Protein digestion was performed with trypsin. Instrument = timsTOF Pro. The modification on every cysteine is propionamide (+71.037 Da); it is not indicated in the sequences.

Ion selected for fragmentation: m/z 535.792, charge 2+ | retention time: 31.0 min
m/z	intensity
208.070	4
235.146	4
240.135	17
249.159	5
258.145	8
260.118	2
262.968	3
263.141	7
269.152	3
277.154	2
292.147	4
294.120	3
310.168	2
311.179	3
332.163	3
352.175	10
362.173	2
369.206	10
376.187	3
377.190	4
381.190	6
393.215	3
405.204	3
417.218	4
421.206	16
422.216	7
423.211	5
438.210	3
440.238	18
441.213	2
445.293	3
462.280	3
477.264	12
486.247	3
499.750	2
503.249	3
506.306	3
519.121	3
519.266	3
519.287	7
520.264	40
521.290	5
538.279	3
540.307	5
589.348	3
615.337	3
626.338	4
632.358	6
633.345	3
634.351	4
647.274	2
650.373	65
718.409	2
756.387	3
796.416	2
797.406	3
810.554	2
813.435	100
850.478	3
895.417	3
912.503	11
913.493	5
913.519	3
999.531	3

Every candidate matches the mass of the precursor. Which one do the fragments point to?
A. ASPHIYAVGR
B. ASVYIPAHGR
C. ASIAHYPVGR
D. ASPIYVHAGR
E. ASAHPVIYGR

Answer B: ASVYIPAHGR.

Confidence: almost certain
Assigned peaks:
mz,ion
813.435,y7+
650.373,y6+
520.264,y5-NH3+
440.238,y4+
240.135,b3-H2O+
421.206,b4+
912.503,y8+
369.206,y3+
352.175,y3-NH3+
258.145,b3+
263.141,VY internal
423.211,y4-NH3+
249.159,YI-CO internal
235.146,VY-CO internal
999.531,y9+
393.215,a4+
269.152,y5++
633.345,y6-NH3+
277.154,YI internal
796.416,y7-NH3+